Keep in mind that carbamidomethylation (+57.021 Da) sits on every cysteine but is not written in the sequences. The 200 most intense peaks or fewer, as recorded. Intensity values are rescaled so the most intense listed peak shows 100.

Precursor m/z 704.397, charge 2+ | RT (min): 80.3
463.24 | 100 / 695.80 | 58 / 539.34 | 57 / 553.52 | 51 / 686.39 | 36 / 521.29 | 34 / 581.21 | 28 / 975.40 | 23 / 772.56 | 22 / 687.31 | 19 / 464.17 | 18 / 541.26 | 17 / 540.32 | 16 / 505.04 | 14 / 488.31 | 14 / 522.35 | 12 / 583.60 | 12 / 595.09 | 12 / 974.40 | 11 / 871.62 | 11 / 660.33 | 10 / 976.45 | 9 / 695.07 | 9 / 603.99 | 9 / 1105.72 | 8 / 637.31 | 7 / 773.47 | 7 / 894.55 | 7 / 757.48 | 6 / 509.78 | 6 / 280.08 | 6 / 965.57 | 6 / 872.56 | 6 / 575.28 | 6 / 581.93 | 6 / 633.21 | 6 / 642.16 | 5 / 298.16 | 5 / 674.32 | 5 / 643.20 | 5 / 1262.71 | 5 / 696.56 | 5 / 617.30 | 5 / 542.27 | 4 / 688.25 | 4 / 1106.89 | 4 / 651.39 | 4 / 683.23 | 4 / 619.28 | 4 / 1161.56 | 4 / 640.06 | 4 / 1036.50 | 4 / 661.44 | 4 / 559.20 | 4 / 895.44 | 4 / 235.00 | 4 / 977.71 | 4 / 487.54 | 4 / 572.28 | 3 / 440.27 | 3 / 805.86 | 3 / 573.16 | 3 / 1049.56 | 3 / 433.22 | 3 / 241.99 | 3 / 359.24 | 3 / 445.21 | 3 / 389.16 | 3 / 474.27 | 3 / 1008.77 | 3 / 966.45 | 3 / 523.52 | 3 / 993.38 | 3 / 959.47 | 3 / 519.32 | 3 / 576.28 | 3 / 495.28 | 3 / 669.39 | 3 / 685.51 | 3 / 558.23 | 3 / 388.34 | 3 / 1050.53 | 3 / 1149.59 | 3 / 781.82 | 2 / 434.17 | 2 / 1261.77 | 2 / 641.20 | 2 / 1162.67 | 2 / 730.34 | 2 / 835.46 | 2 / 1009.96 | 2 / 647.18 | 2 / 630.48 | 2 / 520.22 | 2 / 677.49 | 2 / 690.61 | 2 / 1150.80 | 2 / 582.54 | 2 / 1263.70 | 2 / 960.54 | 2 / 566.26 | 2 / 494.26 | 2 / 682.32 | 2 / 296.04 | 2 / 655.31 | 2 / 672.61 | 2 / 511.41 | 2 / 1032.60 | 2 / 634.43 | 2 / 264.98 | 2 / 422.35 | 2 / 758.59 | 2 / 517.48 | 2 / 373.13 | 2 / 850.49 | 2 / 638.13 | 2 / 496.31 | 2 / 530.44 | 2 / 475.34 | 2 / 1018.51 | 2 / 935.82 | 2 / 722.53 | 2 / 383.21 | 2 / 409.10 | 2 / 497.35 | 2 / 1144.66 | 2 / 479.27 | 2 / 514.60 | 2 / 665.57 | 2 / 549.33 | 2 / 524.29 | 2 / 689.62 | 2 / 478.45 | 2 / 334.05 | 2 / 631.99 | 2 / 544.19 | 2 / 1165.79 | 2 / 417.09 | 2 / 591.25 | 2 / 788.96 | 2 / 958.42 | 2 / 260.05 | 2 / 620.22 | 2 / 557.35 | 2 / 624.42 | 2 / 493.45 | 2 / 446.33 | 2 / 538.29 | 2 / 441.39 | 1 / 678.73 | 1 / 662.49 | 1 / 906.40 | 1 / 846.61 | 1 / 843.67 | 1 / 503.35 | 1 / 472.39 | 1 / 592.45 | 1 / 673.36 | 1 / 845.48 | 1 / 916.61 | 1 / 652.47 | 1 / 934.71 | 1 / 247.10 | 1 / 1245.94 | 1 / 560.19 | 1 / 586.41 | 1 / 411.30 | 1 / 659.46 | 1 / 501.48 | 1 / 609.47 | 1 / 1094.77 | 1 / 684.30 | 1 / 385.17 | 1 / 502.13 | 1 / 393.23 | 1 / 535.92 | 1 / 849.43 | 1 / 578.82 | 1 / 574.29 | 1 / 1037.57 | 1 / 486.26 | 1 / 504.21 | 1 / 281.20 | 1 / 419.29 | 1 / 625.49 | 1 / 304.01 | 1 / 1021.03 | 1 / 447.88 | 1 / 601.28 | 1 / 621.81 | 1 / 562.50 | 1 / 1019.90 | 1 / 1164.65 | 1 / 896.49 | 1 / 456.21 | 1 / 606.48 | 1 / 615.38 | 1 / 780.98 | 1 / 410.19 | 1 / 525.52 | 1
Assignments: y3 (359.24), y4 (474.27), y6 (686.39), y7 (757.48), y8 (894.55), y9 (965.57), y11++ (583.60), b6 (651.39), b8 (835.46), b10 (1049.56), y6-NH3 (669.39), b6-H2O (633.21), prec-H2O++ (695.80), b6 13C (652.47), y6 13C (687.31), y7 13C (758.59), y8 13C (895.44), y9 13C (966.45), b10 13C (1050.53)
Leading candidate: EIAEAHAIVDLVK, near certain, 99%
Elemental formula: C63H106N16O20 | Intensity explained: 17% | Cleavages seen: 8 of 12 | Protein's organism: Thermaerobacillus caldiproteolyticus | Observed mass: 1406.779 Da | Order not fixed by the main ion series: E1-I2, A3-E4, L11-K13

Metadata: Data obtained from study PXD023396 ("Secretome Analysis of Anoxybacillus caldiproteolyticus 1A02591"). Taxonomy: Thermaerobacillus caldiproteolyticus. Sample details: strain: 1A02591; material: culture supernatant (secretome); medium: casein medium (0.3% casein, 0.2% yeast extract, artificial seawater, pH 7.5); time: 12 h growth at 55°C; extract: TCA/acetone precipitated proteins, trypsin digest; genome: JAEILW000000000. Digestion of the proteins employed trypsin. Instrument: LTQ Orbitrap Elite (fragmentation by CID). Fragment tolerance: 0.5 m/z.